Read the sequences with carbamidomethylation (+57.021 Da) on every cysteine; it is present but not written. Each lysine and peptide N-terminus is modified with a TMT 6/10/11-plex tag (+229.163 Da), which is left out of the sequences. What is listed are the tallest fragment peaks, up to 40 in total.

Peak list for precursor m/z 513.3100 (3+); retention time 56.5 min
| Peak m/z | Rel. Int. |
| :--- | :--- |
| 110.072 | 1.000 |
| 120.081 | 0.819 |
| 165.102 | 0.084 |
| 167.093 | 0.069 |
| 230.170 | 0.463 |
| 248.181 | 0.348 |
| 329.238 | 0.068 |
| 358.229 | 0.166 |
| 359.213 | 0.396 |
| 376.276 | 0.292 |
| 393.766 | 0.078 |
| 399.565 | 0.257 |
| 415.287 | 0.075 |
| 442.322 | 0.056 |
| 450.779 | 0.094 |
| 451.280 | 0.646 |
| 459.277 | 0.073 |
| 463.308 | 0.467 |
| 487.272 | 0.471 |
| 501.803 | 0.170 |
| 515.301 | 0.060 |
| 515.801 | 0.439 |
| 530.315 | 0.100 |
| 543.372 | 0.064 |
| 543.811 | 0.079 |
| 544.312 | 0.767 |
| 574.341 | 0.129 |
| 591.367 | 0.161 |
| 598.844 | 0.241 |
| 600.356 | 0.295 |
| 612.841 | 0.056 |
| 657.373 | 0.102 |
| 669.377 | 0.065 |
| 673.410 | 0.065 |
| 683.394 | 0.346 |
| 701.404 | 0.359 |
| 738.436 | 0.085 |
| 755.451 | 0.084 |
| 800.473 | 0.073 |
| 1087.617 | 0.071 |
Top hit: QELTVFQSK
P(correct): 90%
Other contenders: nothing close
Calculated monoisotopic mass: 1536.8917 Da
Intensity explained: 44%
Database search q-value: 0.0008
Protein's organism: Mus musculus
Measured neutral mass: 1536.908 Da
Stretches of unproven order: none
Identified fragments:
Imm-F: 120.081
intact tag: 230.170
b1: 358.229
y1: 376.276
a2: 459.277
y2: 463.308
b2: 487.272
y3-NH3: 574.341
y3: 591.367
b3: 600.356
a4: 673.410
b4-H2O: 683.394
b4: 701.404
y4: 738.436
b5: 800.473

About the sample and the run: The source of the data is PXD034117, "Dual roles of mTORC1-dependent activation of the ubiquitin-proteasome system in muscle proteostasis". The specimen is from Mus musculus. The sample was digested using trypsin. The instrument was Q Exactive HF.